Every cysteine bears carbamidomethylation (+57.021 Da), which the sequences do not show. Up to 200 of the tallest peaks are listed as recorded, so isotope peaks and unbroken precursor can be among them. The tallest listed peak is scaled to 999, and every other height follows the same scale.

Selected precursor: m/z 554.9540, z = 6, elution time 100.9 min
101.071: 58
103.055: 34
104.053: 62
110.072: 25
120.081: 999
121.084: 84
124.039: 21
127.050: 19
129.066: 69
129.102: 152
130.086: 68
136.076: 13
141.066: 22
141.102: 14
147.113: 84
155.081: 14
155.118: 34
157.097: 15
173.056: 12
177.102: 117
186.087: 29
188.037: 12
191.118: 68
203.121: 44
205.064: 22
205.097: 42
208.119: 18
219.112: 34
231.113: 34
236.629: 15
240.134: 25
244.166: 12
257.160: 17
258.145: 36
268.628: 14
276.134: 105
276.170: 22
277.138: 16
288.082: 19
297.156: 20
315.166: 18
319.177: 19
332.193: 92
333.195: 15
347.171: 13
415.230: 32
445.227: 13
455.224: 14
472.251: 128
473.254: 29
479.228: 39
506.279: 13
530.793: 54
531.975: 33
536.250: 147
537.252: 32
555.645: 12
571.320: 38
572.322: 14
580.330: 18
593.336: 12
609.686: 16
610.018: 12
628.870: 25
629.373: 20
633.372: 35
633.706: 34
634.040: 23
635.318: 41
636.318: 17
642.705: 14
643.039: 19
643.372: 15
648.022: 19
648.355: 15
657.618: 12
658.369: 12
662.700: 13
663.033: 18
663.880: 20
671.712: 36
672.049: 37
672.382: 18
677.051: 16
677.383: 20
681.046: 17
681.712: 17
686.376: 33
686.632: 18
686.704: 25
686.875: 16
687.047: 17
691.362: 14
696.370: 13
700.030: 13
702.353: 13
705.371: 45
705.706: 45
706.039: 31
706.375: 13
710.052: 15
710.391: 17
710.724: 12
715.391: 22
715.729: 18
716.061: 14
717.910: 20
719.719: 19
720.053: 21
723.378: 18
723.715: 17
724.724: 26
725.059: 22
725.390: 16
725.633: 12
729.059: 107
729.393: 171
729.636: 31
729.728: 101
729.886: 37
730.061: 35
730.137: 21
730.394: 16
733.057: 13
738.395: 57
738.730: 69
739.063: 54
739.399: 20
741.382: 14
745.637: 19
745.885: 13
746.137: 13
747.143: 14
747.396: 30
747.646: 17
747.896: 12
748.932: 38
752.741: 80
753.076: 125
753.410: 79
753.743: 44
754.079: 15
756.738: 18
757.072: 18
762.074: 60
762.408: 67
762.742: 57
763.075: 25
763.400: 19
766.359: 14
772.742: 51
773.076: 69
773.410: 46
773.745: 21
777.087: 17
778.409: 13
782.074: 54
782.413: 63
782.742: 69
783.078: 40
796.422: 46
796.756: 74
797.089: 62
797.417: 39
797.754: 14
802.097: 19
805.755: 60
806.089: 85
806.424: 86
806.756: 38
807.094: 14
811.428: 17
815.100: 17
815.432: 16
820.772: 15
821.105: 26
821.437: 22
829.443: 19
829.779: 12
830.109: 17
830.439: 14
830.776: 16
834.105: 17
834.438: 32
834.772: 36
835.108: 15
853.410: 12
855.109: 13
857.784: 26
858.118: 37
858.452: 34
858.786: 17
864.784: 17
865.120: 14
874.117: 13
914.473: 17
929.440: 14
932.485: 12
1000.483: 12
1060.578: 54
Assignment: AGFAGDDAPRAVFPSIVGRPRHQGVMVGM(+15.99)GQK (90%)
Elemental formula: C144H230N46O41S2
Calculated monoisotopic mass: 3323.6768 Da
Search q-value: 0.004
Residues whose order the peaks leave open: A1-G2, G5-V12, F13-V25, G30-Q31
Fragment assignments: a2 (101.071); imm. M (104.053); imm. H (110.072); imm. F (120.081); imm. F iso1 (121.084); b2 (129.066); y1-H2O (129.102); y1-NH3 (130.086); y1 (147.113); y5-CH4SO++ (236.629); y2-H2O (257.160); y2-NH3 (258.145); y5++ (268.628); b3 (276.134); b3 iso1 (277.138); int GDD (288.082); y3-NH3 (315.166); a4 (319.177); y3 (332.193); y3 iso1 (333.195); b4 (347.171); y4-CH4SO (415.230); y5-CH4SO (472.251); y5-CH4SO iso1 (473.254); y4 (479.228); y5 (536.250); y5 iso1 (537.252); y6-CH4SO (571.320); y6-CH4SO iso1 (572.322); y6 (635.318); y6 iso1 (636.318); y20+++ (733.057); y7 (766.359); y9-CH4SO (858.452)

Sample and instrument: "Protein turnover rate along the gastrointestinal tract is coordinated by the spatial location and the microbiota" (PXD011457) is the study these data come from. Organism(s): Mus musculus. Sample conditions: fraction: SAX fraction pH 11. The protein sample was treated with trypsin for digestion. Precursor fragmentation: HCD.